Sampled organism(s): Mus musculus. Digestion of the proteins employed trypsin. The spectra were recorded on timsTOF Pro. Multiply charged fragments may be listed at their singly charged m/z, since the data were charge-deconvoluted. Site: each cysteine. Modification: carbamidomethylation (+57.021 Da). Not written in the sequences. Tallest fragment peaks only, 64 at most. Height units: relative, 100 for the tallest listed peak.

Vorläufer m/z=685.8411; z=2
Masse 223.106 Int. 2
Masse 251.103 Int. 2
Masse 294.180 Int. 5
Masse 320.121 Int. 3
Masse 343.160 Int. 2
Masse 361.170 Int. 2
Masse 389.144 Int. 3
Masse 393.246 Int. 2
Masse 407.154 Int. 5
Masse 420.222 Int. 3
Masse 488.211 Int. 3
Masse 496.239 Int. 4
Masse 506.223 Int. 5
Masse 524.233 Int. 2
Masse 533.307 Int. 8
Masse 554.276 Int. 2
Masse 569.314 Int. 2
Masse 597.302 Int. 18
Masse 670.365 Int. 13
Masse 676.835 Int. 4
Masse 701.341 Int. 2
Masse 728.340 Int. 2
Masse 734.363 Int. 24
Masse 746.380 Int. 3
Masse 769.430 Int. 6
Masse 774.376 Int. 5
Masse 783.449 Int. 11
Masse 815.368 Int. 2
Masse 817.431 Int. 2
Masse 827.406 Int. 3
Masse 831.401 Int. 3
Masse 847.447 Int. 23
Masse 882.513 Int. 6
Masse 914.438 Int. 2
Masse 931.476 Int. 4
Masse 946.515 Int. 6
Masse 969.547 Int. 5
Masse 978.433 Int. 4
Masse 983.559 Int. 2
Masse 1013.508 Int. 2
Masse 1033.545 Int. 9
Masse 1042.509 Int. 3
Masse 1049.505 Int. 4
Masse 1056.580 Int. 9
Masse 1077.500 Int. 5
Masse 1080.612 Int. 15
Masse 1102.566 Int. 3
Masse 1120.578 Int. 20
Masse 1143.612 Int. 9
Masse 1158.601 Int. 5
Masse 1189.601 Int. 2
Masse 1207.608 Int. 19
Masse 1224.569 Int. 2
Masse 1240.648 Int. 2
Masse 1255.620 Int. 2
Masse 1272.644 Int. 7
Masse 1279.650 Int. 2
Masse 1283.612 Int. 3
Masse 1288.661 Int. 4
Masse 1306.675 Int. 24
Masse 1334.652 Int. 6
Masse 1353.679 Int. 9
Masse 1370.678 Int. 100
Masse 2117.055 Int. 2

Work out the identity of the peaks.
y2 294.180 | y3 393.246 | y5 597.302 | y6 734.363 | y7 847.447 | y8 946.515 | y9 1033.545 | y10 1120.578 | y11 1207.608 | b2 251.103 | b5 524.233 | b7 774.376 | b8 831.401 | b9 978.433 | b10 1077.500 | b11 1224.569 | y5-CH4SO 533.307 | y6-CH4SO 670.365 | y7-CH4SO 783.449 | y8-CH4SO 882.513 | y9-CH4SO 969.547 | y10-CH4SO 1056.580 | y10-H2O 1102.566 | y11-CH4SO 1143.612 | y11-H2O 1189.601 | b3-H2O 320.121 | b4-H2O 407.154 | b5-H2O 506.223 | b9-CH4SO 914.438 | b10-CH4SO 1013.508 | a2 223.106 | a5 496.239 | a7 746.380 | a10 1049.505 | prec-H2O++ 676.835 | prec 1370.678 | int SSSV 361.170

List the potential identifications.
YSSSVLHGM(ox)VFK, 0.99

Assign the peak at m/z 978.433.
Assignment for m/z 978.433: b9, i.e. the first 9 residues (YSSSVLHGM), charge 1+.